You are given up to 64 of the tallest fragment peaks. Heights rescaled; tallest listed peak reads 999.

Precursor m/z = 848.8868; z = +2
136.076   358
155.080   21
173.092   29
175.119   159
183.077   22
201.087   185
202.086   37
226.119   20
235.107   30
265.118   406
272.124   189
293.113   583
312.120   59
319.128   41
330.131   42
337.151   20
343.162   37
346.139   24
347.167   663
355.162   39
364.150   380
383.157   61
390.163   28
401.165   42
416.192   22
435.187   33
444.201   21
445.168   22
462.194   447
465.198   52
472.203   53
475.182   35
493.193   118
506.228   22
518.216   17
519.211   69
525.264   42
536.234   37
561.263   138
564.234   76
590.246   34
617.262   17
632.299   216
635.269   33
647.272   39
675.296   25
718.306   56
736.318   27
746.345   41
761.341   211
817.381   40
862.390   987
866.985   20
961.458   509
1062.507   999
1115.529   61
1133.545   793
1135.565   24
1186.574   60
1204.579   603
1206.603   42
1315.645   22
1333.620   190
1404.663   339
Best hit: YEAEAATVTEAVN[Deamidated]GDR
Conf.: 0.99
Molecular formula: C70H109N19O30 | Matched intensity: 92% | Cleavages seen: 13 of 15 | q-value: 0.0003
Ions assigned:
  136.08 immonium Y
  155.08 int. AT-H2O
  173.09 int. AT
  175.12 y1+
  183.08 int. EA-H2O
  201.09 int. EA
  265.12 a2+
  272.12 int. AEA
  293.11 b2+
  312.12 int. EAE-H2O
  330.13 int. EAE
  343.16 int. AEAA
  346.14 b3-H2O+
  347.17 y3+
  364.15 b3+
  401.17 int. EAEA
  445.17 y4-NH3+
  462.19 y4+
  465.20 a4+
  475.18 b4-H2O+
  493.19 b4+
  536.23 a5+
  561.26 y5+
  564.23 b5+
  617.26 b6-H2O+
  632.30 y6+
  635.27 b6+
  718.31 b7-H2O+
  736.32 b7+
  761.34 y7+
  862.39 y8+
  961.46 y9+
  1062.51 y10+
  1115.53 y11-H2O+
  1133.55 y11+
  1186.57 y12-H2O+
  1204.58 y12+
  1333.62 y13+
  1404.66 y14+

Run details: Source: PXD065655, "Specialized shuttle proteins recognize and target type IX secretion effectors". The sample originates from Flavobacterium johnsoniae. The study asks which PorP/SprF-like shuttle proteins recognize Type B C-terminal domains (CTDs) of type IX secretion substrates in Flavobacterium johnsoniae. Strains producing sfGFP fused to various CTDs, or periplasmic sfGFP as a control, were cross-linked and anti-GFP pull-downs were analysed by label-free quantitative proteomics, with three biological replicates each injected three times. Sample details: strain: CJ1827 (streptomycin-resistant derivative of ATCC 17061); material: cell lysate; medium: Casitone Yeast Extract (CYE); extract: anti-GFP co-immunoprecipitation after DSSO cross-linking. Proteolysis: trypsin. The peptides were measured on Q Exactive Plus. These are deconvoluted peaks, so an ion of higher charge, the precursor included, can appear at its 1+ m/z.